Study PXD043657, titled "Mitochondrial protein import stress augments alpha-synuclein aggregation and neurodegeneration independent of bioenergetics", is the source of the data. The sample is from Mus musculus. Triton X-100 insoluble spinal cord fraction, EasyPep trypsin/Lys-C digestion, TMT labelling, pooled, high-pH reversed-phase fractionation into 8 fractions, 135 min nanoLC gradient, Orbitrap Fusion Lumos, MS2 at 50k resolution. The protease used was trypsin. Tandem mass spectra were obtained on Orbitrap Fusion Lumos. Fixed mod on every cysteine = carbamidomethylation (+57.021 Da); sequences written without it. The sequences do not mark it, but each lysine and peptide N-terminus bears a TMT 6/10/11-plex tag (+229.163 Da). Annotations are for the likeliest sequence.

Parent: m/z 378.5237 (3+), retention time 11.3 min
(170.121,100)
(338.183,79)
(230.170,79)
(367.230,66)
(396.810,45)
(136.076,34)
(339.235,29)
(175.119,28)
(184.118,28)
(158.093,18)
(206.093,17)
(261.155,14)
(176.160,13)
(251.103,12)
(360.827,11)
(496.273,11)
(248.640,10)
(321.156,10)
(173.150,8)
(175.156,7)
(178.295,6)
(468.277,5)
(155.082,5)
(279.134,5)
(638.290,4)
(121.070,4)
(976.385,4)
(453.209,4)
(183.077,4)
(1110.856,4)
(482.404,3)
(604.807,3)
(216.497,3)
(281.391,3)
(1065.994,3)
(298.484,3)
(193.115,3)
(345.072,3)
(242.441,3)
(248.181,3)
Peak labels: y1 +R = 175.119 | y2 +Y = 338.183 | y3 +D = 453.209 | y5 +AN = 638.290 | b1 +H = 367.230 | b1++ = 184.118 | b2 +E = 496.273 | b2++ = 248.640 | y1-NH3 = 158.093 | y2-NH3 = 321.156 | a1 = 339.235 | a2 = 468.277 | Imm-Y = 136.076 | cleaved tag = 230.170
Best hit: HEANDYR
Confidence: 0.98
Lower-ranked matches: none close
Mods: only the fixed ones
Formula: C45[13C]4H73N14[15N]O16
Matched intensity: 58%
Backbone bonds with an ion: 5 of 6
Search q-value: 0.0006
Taxon: Mus musculus
Neutral mass: 1132.549 Da
Order not fixed by the main ion series: A3-N4